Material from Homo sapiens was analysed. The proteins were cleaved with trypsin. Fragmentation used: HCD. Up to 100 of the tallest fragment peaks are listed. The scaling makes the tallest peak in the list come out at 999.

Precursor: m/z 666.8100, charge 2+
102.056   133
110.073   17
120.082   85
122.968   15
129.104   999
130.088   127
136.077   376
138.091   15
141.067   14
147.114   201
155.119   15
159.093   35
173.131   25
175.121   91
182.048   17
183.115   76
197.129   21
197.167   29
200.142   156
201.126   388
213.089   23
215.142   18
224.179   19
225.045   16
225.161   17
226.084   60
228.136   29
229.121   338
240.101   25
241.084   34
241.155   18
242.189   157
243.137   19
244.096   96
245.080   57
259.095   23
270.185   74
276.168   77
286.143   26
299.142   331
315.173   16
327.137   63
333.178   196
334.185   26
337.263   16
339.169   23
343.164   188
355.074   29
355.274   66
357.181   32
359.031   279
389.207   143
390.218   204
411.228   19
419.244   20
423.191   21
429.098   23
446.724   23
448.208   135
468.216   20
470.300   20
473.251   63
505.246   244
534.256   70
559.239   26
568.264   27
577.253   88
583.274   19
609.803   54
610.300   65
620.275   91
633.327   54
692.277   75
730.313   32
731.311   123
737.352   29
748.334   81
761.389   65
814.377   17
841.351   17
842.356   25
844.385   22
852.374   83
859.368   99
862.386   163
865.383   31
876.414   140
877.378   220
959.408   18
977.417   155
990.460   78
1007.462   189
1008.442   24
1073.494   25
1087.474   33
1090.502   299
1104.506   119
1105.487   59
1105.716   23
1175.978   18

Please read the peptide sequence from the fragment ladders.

For precursor m/z 666.8100 and charge 2+: neutral mass 1331.605 Da.

The y ions, taken from the C-terminus, build up from water plus a proton (19.018):
y1 147.114: +128.096 = K
y3 390.218: +243.104 = perhaps D + K, or D + Q, or E + N, or G + W (order unknown)
y4 505.246: +115.028 = perhaps D
y5 620.275: +115.029 = D
y6 748.334: +128.059 = Q
y7 877.378: +129.044 = E
y8 990.460: +113.082 = L/I
y9 1104.506: +114.046 = N
Delta mass, final y ion to intact peptide (MH+): 228.11 = perhaps D + L/I, or E + V, or M + P (order unknown)

b series, read from the N-terminus, beginning at a proton (1.007):
b2 229.121: +228.114 = perhaps D + L/I, or E + V (order unknown)
b3 343.164: +114.043 = N

From these steps alone: <228.114>NLEQD<115.028><243.104>K. L = Leu or Ile.

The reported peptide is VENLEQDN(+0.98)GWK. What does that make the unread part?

Gap 228.114 -> VE (228.111)
Gap 115.028 -> N(+0.98) (115.027)
Gap 243.104 -> GW (243.101)
Its calculated mass is 1331.599 Da, and the precursor gives 1331.605.

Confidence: near certain
Fragment assignments: imm(E) at 102.056, y1-H2O at 129.104, y1-NH3 at 130.088, y1 at 147.114, imm(W) at 159.093, a2 at 201.126, b2 at 229.121, a3 at 315.173, int. ENL-H2O at 339.169, b3 at 343.164, int. ENL at 357.181, y3 at 390.218, y4 at 505.246, b5-NH3 at 568.264, y5 at 620.275, y6-NH3 at 731.311, y6 at 748.334, y7-H2O at 859.368, y7 at 877.378, y8 at 990.460, y9-NH3 at 1087.474, y9 at 1104.506